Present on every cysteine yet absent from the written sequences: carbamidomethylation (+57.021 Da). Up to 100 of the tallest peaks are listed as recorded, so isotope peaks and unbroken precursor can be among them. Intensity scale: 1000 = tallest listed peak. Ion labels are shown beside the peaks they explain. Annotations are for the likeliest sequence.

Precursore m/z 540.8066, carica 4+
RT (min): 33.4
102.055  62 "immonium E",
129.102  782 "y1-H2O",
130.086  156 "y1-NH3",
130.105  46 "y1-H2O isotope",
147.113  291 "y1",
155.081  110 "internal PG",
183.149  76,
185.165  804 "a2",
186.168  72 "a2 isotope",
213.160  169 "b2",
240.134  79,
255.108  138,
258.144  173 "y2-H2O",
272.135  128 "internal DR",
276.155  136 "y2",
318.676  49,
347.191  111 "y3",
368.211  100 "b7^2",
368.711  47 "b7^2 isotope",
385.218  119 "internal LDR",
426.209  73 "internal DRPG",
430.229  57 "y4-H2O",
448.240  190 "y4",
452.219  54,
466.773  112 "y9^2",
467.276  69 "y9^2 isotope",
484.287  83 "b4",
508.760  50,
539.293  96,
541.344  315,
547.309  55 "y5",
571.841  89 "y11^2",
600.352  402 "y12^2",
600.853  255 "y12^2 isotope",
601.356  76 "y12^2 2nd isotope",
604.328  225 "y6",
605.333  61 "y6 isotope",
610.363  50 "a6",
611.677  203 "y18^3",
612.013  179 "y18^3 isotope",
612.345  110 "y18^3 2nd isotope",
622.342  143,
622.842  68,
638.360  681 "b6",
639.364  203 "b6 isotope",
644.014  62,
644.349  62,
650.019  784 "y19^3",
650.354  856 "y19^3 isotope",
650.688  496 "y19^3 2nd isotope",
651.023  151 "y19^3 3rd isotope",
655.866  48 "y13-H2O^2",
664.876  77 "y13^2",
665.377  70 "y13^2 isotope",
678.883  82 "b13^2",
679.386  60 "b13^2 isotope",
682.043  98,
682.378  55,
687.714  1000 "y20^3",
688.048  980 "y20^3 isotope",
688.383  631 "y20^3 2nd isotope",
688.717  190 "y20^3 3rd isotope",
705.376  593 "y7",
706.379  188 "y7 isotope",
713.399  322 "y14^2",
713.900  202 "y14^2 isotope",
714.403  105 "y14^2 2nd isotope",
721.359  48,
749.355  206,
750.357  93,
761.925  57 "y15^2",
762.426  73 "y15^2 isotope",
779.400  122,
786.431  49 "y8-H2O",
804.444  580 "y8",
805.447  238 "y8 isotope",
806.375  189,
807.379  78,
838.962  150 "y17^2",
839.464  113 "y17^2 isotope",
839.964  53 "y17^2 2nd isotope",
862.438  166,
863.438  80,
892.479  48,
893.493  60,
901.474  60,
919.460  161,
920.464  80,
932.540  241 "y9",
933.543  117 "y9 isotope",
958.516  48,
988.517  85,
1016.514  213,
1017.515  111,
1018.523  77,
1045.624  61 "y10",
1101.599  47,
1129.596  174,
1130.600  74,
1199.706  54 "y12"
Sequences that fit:
- VLDRPGPPEGPLKVTGVTAEK (prob. 0.99)
Formula: C96H162N26O30 | Calculated monoisotopic mass: 2159.1950 Da | Error: +1.1 ppm | Share of listed intensity explained: 81% | Cleavages seen: 19 of 20 | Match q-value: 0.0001 | Protein: Titin (TTN, Q8WZ42) | Position in protein: 25725-25745 | Precursor neutral mass: 2159.197 Da

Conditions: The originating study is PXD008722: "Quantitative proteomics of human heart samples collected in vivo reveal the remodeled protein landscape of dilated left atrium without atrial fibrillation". Sample from Homo sapiens. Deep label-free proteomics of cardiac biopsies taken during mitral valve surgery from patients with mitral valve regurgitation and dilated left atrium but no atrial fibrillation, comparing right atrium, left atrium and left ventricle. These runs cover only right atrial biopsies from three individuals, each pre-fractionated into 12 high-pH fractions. Proteins were subjected to digestion with trypsin. Recorded with HCD fragmentation (instrument: Q Exactive).